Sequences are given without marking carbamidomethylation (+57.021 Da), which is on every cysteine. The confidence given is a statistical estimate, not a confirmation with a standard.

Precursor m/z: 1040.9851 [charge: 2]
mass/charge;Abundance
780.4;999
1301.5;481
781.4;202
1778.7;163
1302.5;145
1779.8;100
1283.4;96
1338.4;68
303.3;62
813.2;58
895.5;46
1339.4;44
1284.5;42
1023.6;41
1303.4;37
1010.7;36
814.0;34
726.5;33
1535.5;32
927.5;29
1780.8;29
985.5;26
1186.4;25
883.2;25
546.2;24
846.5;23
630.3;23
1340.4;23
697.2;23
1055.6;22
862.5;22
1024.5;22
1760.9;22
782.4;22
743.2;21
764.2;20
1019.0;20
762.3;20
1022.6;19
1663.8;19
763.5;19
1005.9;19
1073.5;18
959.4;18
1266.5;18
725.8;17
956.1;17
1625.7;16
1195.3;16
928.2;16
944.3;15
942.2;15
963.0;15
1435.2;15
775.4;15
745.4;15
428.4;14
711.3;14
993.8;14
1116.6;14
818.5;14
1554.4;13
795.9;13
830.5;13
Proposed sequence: INIDATDSGGELDPHGADQR, 0.99
Modifications: none | Calculated monoisotopic mass: 2079.9457 Da | Error: +4.8 ppm | Backbone bonds with an ion: 6 of 19 | Protein's organism: Serendipita vermifera | Termini: one end was not made by the enzyme
Fragment matches:
303.3	y2
546.2	y5
743.2	b7
762.3	y7-H2O
780.4	y7
781.4	y7 13C
895.5	y8
944.3	b10
1186.4	b12
1283.4	b13-H2O
1301.5	b13
1302.5	b13 13C
1338.4	y13
1339.4	y13 13C
1535.5	b15
1760.9	b18-H2O
1778.7	b18
1779.8	b18 13C

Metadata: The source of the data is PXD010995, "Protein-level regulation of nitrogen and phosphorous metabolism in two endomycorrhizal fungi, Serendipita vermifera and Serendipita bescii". In terms of species, the sample is from Serendipita vermifera MAFF 305830. Conditions of this sample: method: 2D LC-MS/MS, LTQ Orbitrap. Peptides were produced with trypsin as the protease. Fragment masses are of low resolution, good to about 0.5 m/z.